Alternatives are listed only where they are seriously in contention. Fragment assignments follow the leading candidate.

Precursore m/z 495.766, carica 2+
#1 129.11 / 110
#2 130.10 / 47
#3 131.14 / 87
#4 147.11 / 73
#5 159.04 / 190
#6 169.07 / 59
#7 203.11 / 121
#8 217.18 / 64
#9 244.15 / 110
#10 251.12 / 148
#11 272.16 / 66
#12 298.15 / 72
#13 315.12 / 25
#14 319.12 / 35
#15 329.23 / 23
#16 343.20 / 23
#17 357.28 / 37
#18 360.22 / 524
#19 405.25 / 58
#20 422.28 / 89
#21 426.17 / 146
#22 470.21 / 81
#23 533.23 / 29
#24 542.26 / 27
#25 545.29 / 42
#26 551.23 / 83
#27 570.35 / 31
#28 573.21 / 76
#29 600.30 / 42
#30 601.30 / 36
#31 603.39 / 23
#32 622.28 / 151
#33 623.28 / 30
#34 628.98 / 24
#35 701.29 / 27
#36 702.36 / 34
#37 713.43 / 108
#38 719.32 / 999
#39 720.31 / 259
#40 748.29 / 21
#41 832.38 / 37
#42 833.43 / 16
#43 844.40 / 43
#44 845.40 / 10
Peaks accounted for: y_1 +K at 147.11, y_3 +QF at 422.28, y_4 +E at 551.23, y_5 +A at 622.28, y_6 +P at 719.32, y_6 2+ at 360.22, y_7 +I at 832.38, b_2 +SA at 159.04, b_3 +I at 272.16, b_8 at 844.40, y_1-H2O at 129.11, y_3-NH3 at 405.25, y_4-H2O at 533.23, y_6-H2O at 701.29, y_6-NH3 at 702.36, a_2 at 131.14, a_3 at 244.15, y_5 isotope at 623.28, y_6 isotope at 720.31, y_7 isotope at 833.43, b_8 isotope at 845.40
Match: SAIPAEQFK
Conf.: secure, 99%
Molecular formula: C45H71N11O14; Cleavages seen: 6 of 8; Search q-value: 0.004; Measured neutral mass: 989.517 Da; Peptide ends: one end was not made by the enzyme

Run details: enzyme=trypsin. The measurements used Orbitrap Fusion as the mass spectrometer and HCD for fragmentation. MS2 resolution: low (0.5 m/z tolerance).